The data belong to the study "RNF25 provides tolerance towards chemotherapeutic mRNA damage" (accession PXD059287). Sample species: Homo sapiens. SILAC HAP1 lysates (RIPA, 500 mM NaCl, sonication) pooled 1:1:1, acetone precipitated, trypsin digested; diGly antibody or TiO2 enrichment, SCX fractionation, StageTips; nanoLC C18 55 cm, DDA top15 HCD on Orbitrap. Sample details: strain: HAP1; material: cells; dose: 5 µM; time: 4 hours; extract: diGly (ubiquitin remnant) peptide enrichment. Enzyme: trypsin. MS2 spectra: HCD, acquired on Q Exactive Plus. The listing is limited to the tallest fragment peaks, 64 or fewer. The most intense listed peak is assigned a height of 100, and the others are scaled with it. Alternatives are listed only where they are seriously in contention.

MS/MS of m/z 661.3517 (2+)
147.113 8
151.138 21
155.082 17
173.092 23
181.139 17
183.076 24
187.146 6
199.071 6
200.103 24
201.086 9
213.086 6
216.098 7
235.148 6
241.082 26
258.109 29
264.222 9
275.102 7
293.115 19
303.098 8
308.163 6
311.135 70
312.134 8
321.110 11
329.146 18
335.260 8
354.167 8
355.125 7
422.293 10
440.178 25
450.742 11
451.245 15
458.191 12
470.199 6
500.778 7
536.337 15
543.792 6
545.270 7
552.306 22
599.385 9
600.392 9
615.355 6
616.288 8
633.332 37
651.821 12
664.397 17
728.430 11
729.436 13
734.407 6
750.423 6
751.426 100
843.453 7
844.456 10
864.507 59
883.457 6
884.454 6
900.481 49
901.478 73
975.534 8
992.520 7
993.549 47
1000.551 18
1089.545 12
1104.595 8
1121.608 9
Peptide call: EAQELSQNSAIK(+4.03), 0.99
Chemical formula: C54H88[2H]4N16O22 | Calculated monoisotopic mass: 1320.6823 Da | Mass error: +4.9 ppm | Explained intensity: 53% | Cleavages seen: 10 of 11 | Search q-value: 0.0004 | Organism: Homo sapiens | Measured neutral mass: 1320.689 Da
Fragment matches:
m/z 151.138: y1
m/z 173.092: a2
m/z 183.076: b2-H2O
m/z 200.103: AQ internal
m/z 201.086: b2
m/z 216.098: SQ internal
m/z 258.109: QE internal
m/z 264.222: y2
m/z 311.135: b3-H2O
m/z 329.146: b3
m/z 335.260: y3
m/z 422.293: y4
m/z 440.178: b4-H2O
m/z 458.191: b4
m/z 536.337: y5
m/z 552.306: y10-H2O++
m/z 664.397: y6
m/z 734.407: y7-NH3
m/z 751.426: y7
m/z 864.507: y8
m/z 975.534: y9-H2O
m/z 993.549: y9
m/z 1104.595: y10-NH3
m/z 1121.608: y10